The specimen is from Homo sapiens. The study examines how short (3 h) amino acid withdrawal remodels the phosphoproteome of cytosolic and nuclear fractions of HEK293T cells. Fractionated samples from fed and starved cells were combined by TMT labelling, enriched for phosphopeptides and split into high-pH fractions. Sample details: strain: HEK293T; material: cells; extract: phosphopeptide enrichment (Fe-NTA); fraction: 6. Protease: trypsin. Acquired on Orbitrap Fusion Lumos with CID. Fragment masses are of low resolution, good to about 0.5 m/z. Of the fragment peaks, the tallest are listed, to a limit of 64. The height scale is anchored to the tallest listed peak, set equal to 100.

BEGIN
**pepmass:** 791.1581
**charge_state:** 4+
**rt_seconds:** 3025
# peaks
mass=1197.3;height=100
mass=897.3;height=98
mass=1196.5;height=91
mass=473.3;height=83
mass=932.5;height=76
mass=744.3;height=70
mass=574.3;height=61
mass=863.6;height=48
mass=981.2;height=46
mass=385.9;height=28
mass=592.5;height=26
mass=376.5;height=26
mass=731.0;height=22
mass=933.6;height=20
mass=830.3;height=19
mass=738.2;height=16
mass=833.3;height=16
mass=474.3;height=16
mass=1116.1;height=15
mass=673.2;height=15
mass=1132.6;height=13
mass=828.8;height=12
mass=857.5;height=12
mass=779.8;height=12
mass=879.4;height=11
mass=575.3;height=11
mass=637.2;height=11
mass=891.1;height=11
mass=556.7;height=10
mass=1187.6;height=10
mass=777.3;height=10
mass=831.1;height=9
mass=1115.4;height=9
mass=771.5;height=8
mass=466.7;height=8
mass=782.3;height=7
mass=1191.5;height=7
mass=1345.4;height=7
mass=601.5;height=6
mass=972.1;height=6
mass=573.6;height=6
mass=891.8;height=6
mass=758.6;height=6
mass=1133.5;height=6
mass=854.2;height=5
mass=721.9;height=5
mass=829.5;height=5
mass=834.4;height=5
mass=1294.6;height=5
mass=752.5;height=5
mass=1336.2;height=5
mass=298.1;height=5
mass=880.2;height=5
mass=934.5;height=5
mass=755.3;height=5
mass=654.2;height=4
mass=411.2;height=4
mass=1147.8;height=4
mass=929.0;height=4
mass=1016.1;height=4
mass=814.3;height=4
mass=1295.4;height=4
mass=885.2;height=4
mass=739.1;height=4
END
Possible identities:
#1 [TMT6plex]-T[Phospho]PEPVVPTAPEPHPTTSTDQPVTPK[TMT6plex]	very strong
Formula: C132[13C]8H224N31[15N]2O47P
Monoisotopic mass: 3160.6099 Da
Matched intensity: 50%
Cleavages seen: 9 of 24
Protein: Mediator of DNA damage checkpoint protein 1 (MDC1, Q14676)
Position in protein: 1608-1632
Protein's organism: Homo sapiens
Observed mass: 3160.603 Da
Ions assigned: 385.9 = y5(2+), 411.2 = b1, 466.7 = b6(2+) or b7-H3PO4(2+), 473.3 = y2, 474.3 = y2+i, 574.3 = y3, 575.3 = y3+i, 637.2 = b3, 673.2 = y4, 744.3 = y19(3+), 752.5 = y5-H2O, 777.3 = y20(3+), 782.3 = b13-H3PO4(2+), 833.3 = b5, 932.5 = b6 or y15(2+), 981.2 = y16(2+) or b16(2+), 1115.4 = y19(2+), 1132.6 = b19(2+), 1147.8 = b20-H3PO4(2+), 1187.6 = b20-H2O(2+), 1196.5 = b20(2+) or b21-H3PO4(2+), 1294.6 = b22(2+), 1336.2 = b23-H2O(2+)